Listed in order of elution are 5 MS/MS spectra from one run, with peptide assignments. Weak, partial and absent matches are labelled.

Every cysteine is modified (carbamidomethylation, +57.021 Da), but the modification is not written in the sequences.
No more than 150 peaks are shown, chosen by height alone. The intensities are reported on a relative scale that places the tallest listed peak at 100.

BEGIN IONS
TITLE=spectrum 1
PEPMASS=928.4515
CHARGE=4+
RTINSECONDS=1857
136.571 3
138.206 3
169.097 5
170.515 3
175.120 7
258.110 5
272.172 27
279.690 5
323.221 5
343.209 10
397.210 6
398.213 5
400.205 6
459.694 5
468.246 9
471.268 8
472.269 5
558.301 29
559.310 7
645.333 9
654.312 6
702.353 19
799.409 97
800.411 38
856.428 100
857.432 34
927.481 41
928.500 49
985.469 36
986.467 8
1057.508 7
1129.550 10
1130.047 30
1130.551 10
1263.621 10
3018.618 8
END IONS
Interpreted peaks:
| m/z | ion |
|---|---|
| 175.120 | y1 |
| 272.172 | y2 |
| 343.209 | y3 |
| 471.268 | y4 |
| 558.301 | y5 |
| 645.333 | y6 |
| 702.353 | y7 |
| 799.409 | y8 |
| 400.205 | y8^2 |
| 856.428 | y9 |
| 985.469 | y10 |
| 1129.550 | b23^2 |
| 169.097 | AP internal |
| 258.110 | QE internal |
| 397.210 | PAVE internal |
| 468.246 | PAVEA internal |
| 472.269 | y4 isotope |
| 559.310 | y5 isotope |
| 800.411 | y8 isotope |
| 857.432 | y9 isotope |
| 986.467 | y10 isotope |
| 1130.047 | b23^2 isotope |
| 1130.551 | b23^2 2nd isotope |
Peptide matches:
* PKSSPGQPEAGPEGAQERPSQAAPAVEAEGPGSSQAPR selected as M+1 75%
* PKSSPGQ[Deamidated]PEAGPEGAQERPSQAAPAVEAEGPGSSQAPR 5%
* PKSSPGQPEAGPEGAQERPSQ[Deamidated]AAPAVEAEGPGSSQAPR 5%
* PKSSPGQPEAGPEGAQ[Deamidated]ERPSQAAPAVEAEGPGSSQAPR 5%
From protein: Alpha-taxilin (TXLNA, P40222)
Observed mass: 3709.777 Da (M+1 peak)

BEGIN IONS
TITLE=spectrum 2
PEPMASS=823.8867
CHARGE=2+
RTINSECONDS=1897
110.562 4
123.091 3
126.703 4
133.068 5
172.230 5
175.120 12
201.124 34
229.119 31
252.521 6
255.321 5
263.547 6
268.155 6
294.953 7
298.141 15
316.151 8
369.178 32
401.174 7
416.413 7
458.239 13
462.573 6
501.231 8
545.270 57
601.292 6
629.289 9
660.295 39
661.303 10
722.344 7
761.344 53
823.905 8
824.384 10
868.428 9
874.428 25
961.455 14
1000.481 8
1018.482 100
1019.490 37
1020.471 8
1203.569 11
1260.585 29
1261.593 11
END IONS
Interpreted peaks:
| m/z | ion |
|---|---|
| 175.120 | y1 |
| 458.239 | y4 |
| 545.270 | y5 |
| 660.295 | y6 |
| 761.344 | y7 |
| 874.428 | y8 |
| 961.455 | y9 |
| 1018.482 | y10 |
| 1203.569 | y12 |
| 1260.585 | y13 |
| 229.119 | b2 |
| 316.151 | b3 |
| 501.231 | b6 |
| 629.289 | b7 |
| 298.141 | b3-H2O |
| 369.178 | b4-H2O |
| 201.124 | a2 |
| 601.292 | a7 |
| 661.303 | y6 isotope |
| 1019.490 | y10 isotope |
| 1261.593 | y13 isotope |
Peptide matches:
* DLSAGGQGSLTDSGPER 99%
Elemental formula: C65H107N21O29
Bonds covered: 13 of 16
From protein: Alpha-taxilin (TXLNA, P40222)
Observed mass: 1645.759 Da

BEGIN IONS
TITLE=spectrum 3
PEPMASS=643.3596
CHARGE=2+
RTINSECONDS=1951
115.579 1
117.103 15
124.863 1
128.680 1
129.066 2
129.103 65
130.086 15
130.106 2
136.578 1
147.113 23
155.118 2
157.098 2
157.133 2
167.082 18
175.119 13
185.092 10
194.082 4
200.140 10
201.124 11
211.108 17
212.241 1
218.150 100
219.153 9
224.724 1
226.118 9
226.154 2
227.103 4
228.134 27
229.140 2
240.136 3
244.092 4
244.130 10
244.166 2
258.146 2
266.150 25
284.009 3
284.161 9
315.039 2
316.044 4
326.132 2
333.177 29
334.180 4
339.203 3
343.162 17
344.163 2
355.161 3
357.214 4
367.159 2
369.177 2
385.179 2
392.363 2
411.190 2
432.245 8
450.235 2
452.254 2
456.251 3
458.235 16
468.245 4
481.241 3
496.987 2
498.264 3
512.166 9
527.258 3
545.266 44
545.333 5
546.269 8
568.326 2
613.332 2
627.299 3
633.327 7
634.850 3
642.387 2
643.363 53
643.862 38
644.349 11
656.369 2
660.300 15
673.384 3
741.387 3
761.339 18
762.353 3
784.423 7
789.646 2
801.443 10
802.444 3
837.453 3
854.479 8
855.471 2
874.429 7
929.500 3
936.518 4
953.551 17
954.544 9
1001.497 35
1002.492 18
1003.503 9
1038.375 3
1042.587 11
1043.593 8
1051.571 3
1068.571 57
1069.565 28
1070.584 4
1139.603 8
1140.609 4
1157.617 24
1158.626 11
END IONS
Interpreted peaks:
| m/z | ion |
|---|---|
| 147.113 | y1 |
| 218.150 | y2 |
| 333.177 | y3 |
| 432.245 | y4 |
| 545.333 | y5 |
| 673.384 | y6 |
| 801.443 | y7 |
| 929.500 | y8 |
| 1042.587 | y9 |
| 1157.617 | y10 |
| 244.130 | b2 |
| 357.214 | b3 |
| 613.332 | b5 |
| 741.387 | b6 |
| 854.479 | b7 |
| 953.551 | b8 |
| 1068.571 | b9 |
| 1139.603 | b10 |
| 129.103 | y1-H2O |
| 130.086 | y1-NH3 |
| 200.140 | y2-H2O |
| 201.124 | y2-NH3 |
| 656.369 | y6-NH3 |
| 784.423 | y7-NH3 |
| 456.251 | y8-H2O^2 |
| 226.118 | b2-H2O |
| 227.103 | b2-NH3 |
| 339.203 | b3-H2O |
| 468.245 | b4-NH3 |
| 837.453 | b7-NH3 |
| 936.518 | b8-NH3 |
| 634.850 | parent-NH3^2 |
| 643.363 | parent^2 |
| 130.106 | y1-H2O isotope |
| 219.153 | y2 isotope |
| 334.180 | y3 isotope |
| 643.862 | parent^2 isotope |
| 802.444 | y7 isotope |
| 1043.593 | y9 isotope |
| 1069.565 | b9 isotope |
| 1140.609 | b10 isotope |
| 1158.626 | y10 isotope |
Peptide matches:
* KDLQQQLVDAK 99%
Elemental formula: C55H96N16O19
Bonds covered: 10 of 10
From protein: Alpha-taxilin (TXLNA, P40222)
Observed mass: 1284.705 Da

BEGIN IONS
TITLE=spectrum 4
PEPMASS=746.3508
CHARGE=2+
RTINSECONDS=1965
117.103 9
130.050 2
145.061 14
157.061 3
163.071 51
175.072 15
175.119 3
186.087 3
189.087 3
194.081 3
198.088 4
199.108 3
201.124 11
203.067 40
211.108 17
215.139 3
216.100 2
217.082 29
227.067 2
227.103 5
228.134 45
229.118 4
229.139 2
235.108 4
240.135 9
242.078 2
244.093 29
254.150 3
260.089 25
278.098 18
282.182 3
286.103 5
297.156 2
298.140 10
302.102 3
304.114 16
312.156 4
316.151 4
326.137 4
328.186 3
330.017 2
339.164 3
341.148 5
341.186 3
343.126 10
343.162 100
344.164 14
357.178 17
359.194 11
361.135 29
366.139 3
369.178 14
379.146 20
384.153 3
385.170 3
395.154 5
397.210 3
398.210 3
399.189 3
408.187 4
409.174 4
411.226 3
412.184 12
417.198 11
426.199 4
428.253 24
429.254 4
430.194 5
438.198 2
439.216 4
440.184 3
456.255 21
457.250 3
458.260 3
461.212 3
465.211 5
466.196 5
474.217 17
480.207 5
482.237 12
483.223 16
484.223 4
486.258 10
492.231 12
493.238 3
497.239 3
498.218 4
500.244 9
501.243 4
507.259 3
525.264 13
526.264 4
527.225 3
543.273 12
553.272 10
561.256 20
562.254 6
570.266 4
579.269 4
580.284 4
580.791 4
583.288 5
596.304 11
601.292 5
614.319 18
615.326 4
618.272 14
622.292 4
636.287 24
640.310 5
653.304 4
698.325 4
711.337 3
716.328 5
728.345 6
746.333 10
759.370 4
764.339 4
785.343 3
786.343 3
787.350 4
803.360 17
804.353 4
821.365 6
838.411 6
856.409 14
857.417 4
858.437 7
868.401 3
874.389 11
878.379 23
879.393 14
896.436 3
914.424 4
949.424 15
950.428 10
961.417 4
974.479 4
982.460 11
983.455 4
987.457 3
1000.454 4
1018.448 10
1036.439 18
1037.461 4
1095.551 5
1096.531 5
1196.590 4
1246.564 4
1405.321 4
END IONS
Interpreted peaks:
| m/z | ion |
|---|---|
| 163.071 | y2 |
| 278.098 | y3 |
| 379.146 | y4 |
| 492.231 | y5 |
| 579.269 | y6 |
| 636.287 | y7 |
| 764.339 | y8 |
| 821.365 | y9 |
| 878.379 | y10 |
| 949.424 | y11 |
| 1036.439 | y12 |
| 228.134 | b2 |
| 343.162 | b3 |
| 543.273 | b5 |
| 614.319 | b6 |
| 728.345 | b8 |
| 856.409 | b9 |
| 1000.454 | b11 |
| 145.061 | y2-H2O |
| 260.089 | y3-H2O |
| 361.135 | y4-H2O |
| 474.217 | y5-H2O |
| 561.256 | y6-H2O |
| 618.272 | y7-H2O |
| 803.360 | y9-H2O |
| 1018.448 | y12-H2O |
| 1246.564 | y14-H2O |
| 211.108 | b2-NH3 |
| 326.137 | b3-NH3 |
| 439.216 | b4-NH3 |
| 525.264 | b5-H2O |
| 596.304 | b6-H2O |
| 711.337 | b8-NH3 |
| 838.411 | b9-H2O |
| 982.460 | b11-H2O |
| 1095.551 | b12-H2O |
| 1096.531 | b12-NH3 |
| 1196.590 | b13-H2O |
| 175.072 | DS-CO internal |
| 186.087 | GQ internal |
| 189.087 | TD-CO internal |
| 198.088 | SAG-H2O internal |
| 201.124 | LS internal |
| 203.067 | DS internal |
| 215.139 | LT internal |
| 216.100 | SAG internal |
| 217.082 | TD internal |
| 229.118 | DL internal |
| 244.093 | QD internal |
| 286.103 | TDS-H2O internal |
| 298.140 | DLS-H2O internal |
| 304.114 | TDS internal |
| 316.151 | DLS internal |
| 357.178 | QDL internal |
| 359.194 | GSLT internal |
| 417.198 | SLTD internal |
| 229.139 | b2 isotope |
| 344.164 | b3 isotope |
| 493.238 | y5 isotope |
| 526.264 | b5-H2O isotope |
| 615.326 | b6 isotope |
| 857.417 | b9 isotope |
| 950.428 | y11 isotope |
| 983.455 | b11-H2O isotope |
Peptide matches:
* VQDLSAGGQGSLTDSG 99%
Elemental formula: C59H98N18O27
Bonds covered: 13 of 15
From protein: Alpha-taxilin (TXLNA, P40222)
Observed mass: 1490.687 Da

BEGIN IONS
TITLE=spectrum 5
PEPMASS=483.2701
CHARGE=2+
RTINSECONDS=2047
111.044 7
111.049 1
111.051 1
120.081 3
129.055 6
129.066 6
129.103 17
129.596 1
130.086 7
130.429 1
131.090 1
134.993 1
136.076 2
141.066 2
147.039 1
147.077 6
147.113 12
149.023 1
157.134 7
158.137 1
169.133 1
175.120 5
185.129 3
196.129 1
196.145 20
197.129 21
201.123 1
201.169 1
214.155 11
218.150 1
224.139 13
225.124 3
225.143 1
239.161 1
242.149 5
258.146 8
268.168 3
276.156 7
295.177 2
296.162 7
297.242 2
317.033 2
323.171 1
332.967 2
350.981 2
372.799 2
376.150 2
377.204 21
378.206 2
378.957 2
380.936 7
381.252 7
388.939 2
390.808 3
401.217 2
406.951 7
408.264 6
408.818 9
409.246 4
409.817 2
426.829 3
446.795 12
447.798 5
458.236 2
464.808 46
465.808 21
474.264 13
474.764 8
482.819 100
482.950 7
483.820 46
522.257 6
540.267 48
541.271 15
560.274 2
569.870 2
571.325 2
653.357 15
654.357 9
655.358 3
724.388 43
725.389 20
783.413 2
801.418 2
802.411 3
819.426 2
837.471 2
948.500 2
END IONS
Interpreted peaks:
| m/z | ion |
|---|---|
| 147.113 | y1 |
| 276.156 | y2 |
| 377.204 | y3 |
| 540.267 | y4 |
| 653.357 | y5 |
| 724.388 | y6 |
| 837.471 | y7 |
| 242.149 | b2 |
| 819.426 | b7 |
| 129.103 | y1-H2O |
| 130.086 | y1-NH3 |
| 258.146 | y2-H2O |
| 522.257 | y4-H2O |
| 224.139 | b2-H2O |
| 225.124 | b2-NH3 |
| 295.177 | b3-H2O |
| 296.162 | b3-NH3 |
| 408.264 | b4-H2O |
| 409.246 | b4-NH3 |
| 571.325 | b5-H2O |
| 801.418 | b7-H2O |
| 214.155 | a2 |
| 474.264 | parent-H2O^2 |
| 157.134 | LA-CO internal |
| 185.129 | LA internal |
| 378.206 | LYT internal |
| 136.076 | imm Y |
| 131.090 | y1-NH3 isotope |
| 158.137 | LA-CO internal isotope |
| 225.143 | b2-H2O isotope |
| 474.764 | parent-H2O^2 isotope |
| 541.271 | y4 isotope |
| 654.357 | y5 isotope |
| 655.358 | y5 2nd isotope |
| 725.389 | y6 isotope |
Peptide matches:
* QLALYTEK 99%
Elemental formula: C44H72N10O14
Bonds covered: 7 of 7
From protein: Alpha-taxilin (TXLNA, P40222)
Observed mass: 964.526 Da

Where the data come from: The sample under study is from Homo sapiens. Dissociation method: HCD.